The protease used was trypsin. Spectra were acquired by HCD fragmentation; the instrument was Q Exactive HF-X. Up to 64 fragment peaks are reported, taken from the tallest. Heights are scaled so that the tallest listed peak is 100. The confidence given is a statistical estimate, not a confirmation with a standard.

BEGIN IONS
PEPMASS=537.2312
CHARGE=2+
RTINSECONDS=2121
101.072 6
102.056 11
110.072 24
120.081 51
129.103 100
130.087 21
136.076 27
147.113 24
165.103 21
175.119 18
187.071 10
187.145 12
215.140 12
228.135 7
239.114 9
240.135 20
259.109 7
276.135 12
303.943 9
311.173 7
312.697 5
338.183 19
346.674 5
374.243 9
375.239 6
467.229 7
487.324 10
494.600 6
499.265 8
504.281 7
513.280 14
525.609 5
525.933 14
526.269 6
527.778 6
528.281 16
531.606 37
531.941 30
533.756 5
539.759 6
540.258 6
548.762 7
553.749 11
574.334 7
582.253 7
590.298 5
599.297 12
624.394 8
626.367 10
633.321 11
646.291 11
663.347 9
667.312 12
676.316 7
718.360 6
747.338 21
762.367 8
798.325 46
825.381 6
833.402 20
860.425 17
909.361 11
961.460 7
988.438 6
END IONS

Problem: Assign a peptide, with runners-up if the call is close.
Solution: FQSEDEYR
Confidence in the match: confident, 99%

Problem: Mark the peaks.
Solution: immonium Q at 101.072, immonium E at 102.056, immonium F at 120.081, immonium Y at 136.076, y1 at 175.119, b2-NH3 at 259.109, b2 at 276.135, y2 at 338.183, y3 at 467.229, y4 at 582.253, y6 at 798.325, y7-NH3 at 909.361

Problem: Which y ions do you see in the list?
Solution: y1, y2, y3, y4 and y6.

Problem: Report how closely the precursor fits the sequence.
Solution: Against the calculated m/z of 537.2304, the error is +1.6 ppm.

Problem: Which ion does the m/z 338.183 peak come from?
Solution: The peak at m/z 338.183 is y2: the last 2 residues (YR), charge 1+.